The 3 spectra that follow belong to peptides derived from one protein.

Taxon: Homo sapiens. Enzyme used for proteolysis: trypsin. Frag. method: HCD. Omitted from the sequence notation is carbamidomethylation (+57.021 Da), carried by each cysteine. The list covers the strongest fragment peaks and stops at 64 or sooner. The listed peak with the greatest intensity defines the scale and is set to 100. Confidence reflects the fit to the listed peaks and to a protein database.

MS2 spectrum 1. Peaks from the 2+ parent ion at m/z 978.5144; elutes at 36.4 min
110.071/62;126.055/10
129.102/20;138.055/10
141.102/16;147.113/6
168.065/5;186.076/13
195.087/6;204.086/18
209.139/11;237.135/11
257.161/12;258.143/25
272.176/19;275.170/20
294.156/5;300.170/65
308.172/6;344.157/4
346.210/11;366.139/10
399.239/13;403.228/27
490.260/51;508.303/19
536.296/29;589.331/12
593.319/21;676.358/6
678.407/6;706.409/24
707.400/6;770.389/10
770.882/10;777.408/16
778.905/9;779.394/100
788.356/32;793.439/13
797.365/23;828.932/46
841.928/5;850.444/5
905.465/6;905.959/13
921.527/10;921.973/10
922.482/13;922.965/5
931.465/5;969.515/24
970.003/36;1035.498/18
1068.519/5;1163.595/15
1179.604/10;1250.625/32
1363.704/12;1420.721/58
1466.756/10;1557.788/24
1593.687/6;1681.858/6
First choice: LWVHGLSKEQ[Deamidated]TSVSGAQK (confidence 0.99)
Annotation: [(779.394, "y15 2+"), (300.170, "b2"), (110.071, "Imm-H"), (1420.721, "y14"), (490.260, "y5"), (828.932, "y16 2+"), (970.003, "precursor-NH3 2+"), (1250.625, "y12"), (536.296, "b4"), (403.228, "y4"), (258.143, "y2-NH3"), (706.409, "b6"), (969.515, "precursor-H2O 2+"), (1557.788, "y15"), (593.319, "b5"), (275.170, "y2"), (129.102, "y1-H2O"), (508.303, "a4"), (272.176, "a2"), (1035.498, "y10"), (777.408, "y8"), (1163.595, "y11"), (922.482, "y17 2+ isotope"), (399.239, "b3"), (793.439, "b7"), (1363.704, "y13"), (589.331, "y6"), (257.161, "y2-H2O"), (237.135, "int VH"), (346.210, "y3"), (209.139, "int VH-CO"), (1466.756, "b13"), (770.882, "y15-NH3 2+"), (1179.604, "b10"), (921.527, "b8"), (770.389, "y15-H2O 2+"), (921.973, "y17 2+"), (195.087, "int HG"), (676.358, "y7"), (678.407, "a6"), (308.172, "int HGL"), (1681.858, "b16"), (147.113, "y1"), (905.465, "b17 2+"), (294.156, "int VHG"), (344.157, "int SGAQ")]

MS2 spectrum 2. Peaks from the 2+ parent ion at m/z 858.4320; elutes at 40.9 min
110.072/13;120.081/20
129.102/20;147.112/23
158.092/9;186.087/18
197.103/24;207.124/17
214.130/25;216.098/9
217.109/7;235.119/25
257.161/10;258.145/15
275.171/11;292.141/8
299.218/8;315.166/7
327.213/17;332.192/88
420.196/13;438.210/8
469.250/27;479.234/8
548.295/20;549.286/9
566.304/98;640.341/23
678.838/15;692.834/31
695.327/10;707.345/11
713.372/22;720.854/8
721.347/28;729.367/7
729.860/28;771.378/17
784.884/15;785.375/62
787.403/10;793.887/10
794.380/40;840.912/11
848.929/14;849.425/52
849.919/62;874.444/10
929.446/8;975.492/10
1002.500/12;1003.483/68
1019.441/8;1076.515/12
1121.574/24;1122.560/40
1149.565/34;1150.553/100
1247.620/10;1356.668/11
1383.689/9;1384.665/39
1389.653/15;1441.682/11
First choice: GRLPSEFSQ[Deamidated]FPHGQK (confidence 0.99)
Annotation: [(1150.553, "b10"), (566.304, "y5"), (332.192, "y3"), (1003.483, "b9"), (849.919, "precursor-NH3 2+"), (785.375, "b14 2+"), (849.425, "precursor-H2O 2+"), (1122.560, "a10"), (1384.665, "b12"), (692.834, "b12 2+"), (721.347, "b13 2+"), (469.250, "y4"), (235.119, "int PH"), (214.130, "b2"), (197.103, "b2-NH3"), (640.341, "b6"), (147.112, "y1"), (713.372, "y6"), (120.081, "Imm-F"), (129.102, "y1-H2O"), (186.087, "int GQ"), (207.124, "int PH-CO"), (327.213, "b3"), (258.145, "y2-NH3"), (1389.653, "y12"), (110.072, "Imm-H"), (420.196, "int PHGQ"), (1076.515, "y9"), (1441.682, "b13"), (1356.668, "a12"), (275.171, "y2"), (975.492, "a9"), (257.161, "y2-H2O"), (787.403, "b7"), (874.444, "b8"), (695.327, "y12 2+"), (158.092, "int GQ-CO"), (292.141, "int PHG"), (299.218, "a3"), (929.446, "y8"), (315.166, "y3-NH3")]

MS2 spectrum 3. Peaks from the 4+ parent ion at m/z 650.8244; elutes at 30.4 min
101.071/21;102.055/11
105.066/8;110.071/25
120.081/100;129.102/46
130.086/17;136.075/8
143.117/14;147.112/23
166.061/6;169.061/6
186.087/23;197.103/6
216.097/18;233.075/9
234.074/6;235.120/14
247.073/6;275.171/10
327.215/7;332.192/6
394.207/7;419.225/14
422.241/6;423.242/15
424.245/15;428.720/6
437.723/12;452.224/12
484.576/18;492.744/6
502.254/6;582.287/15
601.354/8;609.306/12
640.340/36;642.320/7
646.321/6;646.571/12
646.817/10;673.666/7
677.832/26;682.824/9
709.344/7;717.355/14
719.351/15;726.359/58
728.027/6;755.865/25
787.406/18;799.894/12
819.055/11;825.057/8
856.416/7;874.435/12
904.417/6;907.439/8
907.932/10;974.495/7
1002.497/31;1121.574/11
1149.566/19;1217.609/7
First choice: GRLPSEFSQFPHGQKGQHYSGQK (confidence 0.99)
Annotation: [(120.081, "Imm-F"), (726.359, "y13 2+"), (129.102, "y1-H2O"), (640.340, "b6"), (1002.497, "b9"), (677.832, "y12 2+"), (110.071, "Imm-H"), (186.087, "int GQ"), (147.112, "y1"), (101.071, "Imm-Q"), (1149.566, "b10"), (216.097, "int SQ"), (787.406, "b7"), (484.576, "y13 3+"), (130.086, "y1-NH3"), (719.351, "y6"), (582.287, "y5"), (419.225, "y4"), (235.120, "int PH"), (717.355, "y13-H2O 2+"), (437.723, "b8 2+"), (609.306, "y11 2+"), (646.571, "precursor-NH3 4+"), (452.224, "y12 3+"), (799.894, "y14 2+"), (874.435, "b8"), (1121.574, "a10"), (102.055, "Imm-E"), (275.171, "y2"), (646.817, "precursor-NH3 4+ isotope"), (907.932, "y16 2+ isotope"), (907.439, "y16 2+"), (136.075, "Imm-Y"), (394.207, "b7 2+"), (1217.609, "y11"), (327.215, "b3"), (673.666, "b18 3+"), (197.103, "b2-NH3"), (332.192, "y3"), (728.027, "b19 3+"), (428.720, "b8-H2O 2+"), (646.321, "precursor-H2O 4+"), (492.744, "b9-H2O 2+"), (904.417, "y8")]

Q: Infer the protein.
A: Semenogelin-1 (SEMG1, P04279).

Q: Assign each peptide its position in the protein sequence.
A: GRLPSEFSQFPHGQK (30-44), GRLPSEFSQFPHGQKGQHYSGQK (30-52), LWVHGLSKEQTSVSGAQK (166-183).

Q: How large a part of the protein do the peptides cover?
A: covered=41; length=462 residues; coverage=9%